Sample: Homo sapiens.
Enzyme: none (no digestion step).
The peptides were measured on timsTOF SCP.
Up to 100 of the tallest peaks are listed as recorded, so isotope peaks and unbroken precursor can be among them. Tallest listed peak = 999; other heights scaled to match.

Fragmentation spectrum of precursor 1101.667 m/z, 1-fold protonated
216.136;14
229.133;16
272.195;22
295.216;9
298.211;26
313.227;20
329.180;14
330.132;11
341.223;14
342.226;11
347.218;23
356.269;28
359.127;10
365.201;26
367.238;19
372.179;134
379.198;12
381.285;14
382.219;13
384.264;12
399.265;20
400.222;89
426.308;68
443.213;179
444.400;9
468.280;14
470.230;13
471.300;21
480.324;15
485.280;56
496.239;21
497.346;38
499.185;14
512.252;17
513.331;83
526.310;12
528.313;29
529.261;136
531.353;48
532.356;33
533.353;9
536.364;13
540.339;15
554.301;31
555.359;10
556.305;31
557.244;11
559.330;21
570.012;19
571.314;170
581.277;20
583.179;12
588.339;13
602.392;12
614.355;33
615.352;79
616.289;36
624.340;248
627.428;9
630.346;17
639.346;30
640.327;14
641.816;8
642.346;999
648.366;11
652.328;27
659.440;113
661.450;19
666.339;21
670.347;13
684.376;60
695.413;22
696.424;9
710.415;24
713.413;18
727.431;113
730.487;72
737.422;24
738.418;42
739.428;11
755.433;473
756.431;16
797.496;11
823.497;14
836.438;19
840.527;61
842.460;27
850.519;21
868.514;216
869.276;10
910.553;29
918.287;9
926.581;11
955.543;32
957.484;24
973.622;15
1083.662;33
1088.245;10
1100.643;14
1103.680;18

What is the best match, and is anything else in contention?
IEEAKAIISK, 99%

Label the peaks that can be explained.
216.136 → y_2-H2O
298.211 → AII internal
313.227 → KAI internal
329.180 → EAK internal
330.132 → EEA internal
347.218 → y_3
372.179 → b_3
384.264 → AKAI internal
400.222 → EAKA internal
426.308 → KAII internal
443.213 → b_4
513.331 → y_5-H2O
531.353 → y_5
532.356 → y_5 M+1
533.353 → y_5 M+2
571.314 → b_5
614.355 → a_6
624.340 → b_6-H2O
642.346 → b_6
659.440 → y_6
727.431 → a_7
730.487 → y_7
737.422 → b_7-H2O
738.418 → b_7-NH3
739.428 → b_7-NH3 M+1
755.433 → b_7
756.431 → b_7 M+1
840.527 → a_8
850.519 → b_8-H2O
868.514 → b_8
955.543 → b_9
1083.662 → precursor-H2O

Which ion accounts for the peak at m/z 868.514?
The peak at m/z 868.514 comes from b_8, that is, the first 8 residues (IEEAKAII), charge 1+.

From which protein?
Cilia- and flagella-associated protein 298 (CFAP298, P57076), residues 116 to 125.